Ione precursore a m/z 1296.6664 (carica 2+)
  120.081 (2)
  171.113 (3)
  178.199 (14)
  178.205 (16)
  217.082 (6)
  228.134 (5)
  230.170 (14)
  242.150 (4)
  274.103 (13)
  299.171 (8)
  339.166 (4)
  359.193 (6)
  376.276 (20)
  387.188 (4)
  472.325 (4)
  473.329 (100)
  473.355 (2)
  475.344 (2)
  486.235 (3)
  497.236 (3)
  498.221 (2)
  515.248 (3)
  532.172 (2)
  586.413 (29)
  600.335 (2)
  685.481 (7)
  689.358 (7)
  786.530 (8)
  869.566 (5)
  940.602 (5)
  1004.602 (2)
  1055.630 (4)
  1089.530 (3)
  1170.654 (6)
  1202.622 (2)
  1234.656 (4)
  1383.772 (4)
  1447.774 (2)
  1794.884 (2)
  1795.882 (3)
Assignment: SEGLQLNFQQNVDDAM(+15.99)TVLPK(+229.16) (confidence 0.99)
Monoisotopic mass: 2591.3104 Da; Matched intensity: 80%; Backbone bonds with an ion: 12 of 20; Species: Mus musculus; Observed mass: 2591.318 Da; Stretches of unproven order: S1-E2, L6-Q10, N11-V12, A15-M16
Matched peaks:
  376.276 y1
  473.329 y2
  586.413 y3
  685.481 y4
  786.530 y5
  1004.602 y7
  1234.656 y9
  1447.774 y11
  217.082 b2
  274.103 b3
  387.188 b4
  515.248 b5
  869.566 y6-CH4SO
  940.602 y7-CH4SO
  1055.630 y8-CH4SO
  1170.654 y9-CH4SO
  1383.772 y11-CH4SO
  497.236 b5-H2O
  498.221 b5-NH3
  359.193 a4
  171.113 internal-GL
  228.134 internal-LN
  242.150 internal-LQ
  299.171 internal-GLQ
  120.081 F immonium
  230.170 tag ion

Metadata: Organism of origin: Mus musculus. The sample: run type: fraction series; material: liver; genotype: Hlcs floxed; time: 24 h fasted; tmt mix: eGFP-injected control and iCre-injected Hlcs liver knockout; fraction: 16. Proteins were proteolysed with trypsin. Recorded with HCD fragmentation (instrument: Orbitrap Fusion Lumos).